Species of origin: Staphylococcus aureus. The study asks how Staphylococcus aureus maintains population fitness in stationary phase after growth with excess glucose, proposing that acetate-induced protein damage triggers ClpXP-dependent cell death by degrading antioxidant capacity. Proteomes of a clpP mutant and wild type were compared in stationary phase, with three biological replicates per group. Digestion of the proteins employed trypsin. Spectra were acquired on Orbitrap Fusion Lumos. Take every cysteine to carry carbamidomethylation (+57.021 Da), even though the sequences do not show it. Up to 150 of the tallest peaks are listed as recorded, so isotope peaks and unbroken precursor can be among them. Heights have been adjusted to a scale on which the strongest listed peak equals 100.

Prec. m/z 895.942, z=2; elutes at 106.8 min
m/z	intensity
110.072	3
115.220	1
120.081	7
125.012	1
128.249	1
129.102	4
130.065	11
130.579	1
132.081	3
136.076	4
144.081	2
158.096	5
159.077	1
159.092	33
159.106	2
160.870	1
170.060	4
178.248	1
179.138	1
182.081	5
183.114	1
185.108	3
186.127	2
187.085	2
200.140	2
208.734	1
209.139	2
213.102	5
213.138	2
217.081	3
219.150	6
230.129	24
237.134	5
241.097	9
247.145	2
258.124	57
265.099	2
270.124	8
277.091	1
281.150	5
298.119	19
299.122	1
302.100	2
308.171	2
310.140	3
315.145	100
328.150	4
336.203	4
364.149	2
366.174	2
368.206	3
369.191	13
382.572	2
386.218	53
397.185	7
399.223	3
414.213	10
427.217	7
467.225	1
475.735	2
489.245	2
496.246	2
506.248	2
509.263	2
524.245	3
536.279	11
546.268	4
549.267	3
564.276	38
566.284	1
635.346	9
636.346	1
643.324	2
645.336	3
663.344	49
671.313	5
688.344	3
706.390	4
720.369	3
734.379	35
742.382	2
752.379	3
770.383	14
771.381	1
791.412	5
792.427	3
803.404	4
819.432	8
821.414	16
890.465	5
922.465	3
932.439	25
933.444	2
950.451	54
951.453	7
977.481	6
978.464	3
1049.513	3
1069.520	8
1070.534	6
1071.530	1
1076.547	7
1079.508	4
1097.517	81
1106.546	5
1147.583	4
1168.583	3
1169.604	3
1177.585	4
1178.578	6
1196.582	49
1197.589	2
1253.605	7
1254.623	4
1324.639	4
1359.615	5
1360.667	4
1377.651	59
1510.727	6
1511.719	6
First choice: WAGVPTEVHVASEFVY
Assignment confidence: 99%
Modifications: none; Molecular formula: C85H119N19O24; Matched intensity: 46%; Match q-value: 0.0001; Termini: one end was not made by the enzyme; Order not shown by the fragments: W1-A2, P5-H9, S12-F14
Ion assignments:
imm H 110.072
imm F 120.081
imm Y 136.076
imm W 159.092
y(1) 182.081
a(2) 230.129
b(2) 258.124
y(2) 281.150
int HVA 308.171
int PTE-H2O 310.140
b(3) 315.145
int PTE 328.150
int VHV 336.203
int SEF 364.149
int EVH 366.174
a(4) 386.218
b(4) 414.213
int VPTE 427.217
y(8)-H2O++ 467.225
b(9)++ 489.245
int PTEVH 564.276
int PTEVHV 663.344
b(9) 977.481
b(10) 1076.547
b(11) 1147.583
y(12) 1377.651
b(14) 1510.727
b(14) iso1 1511.719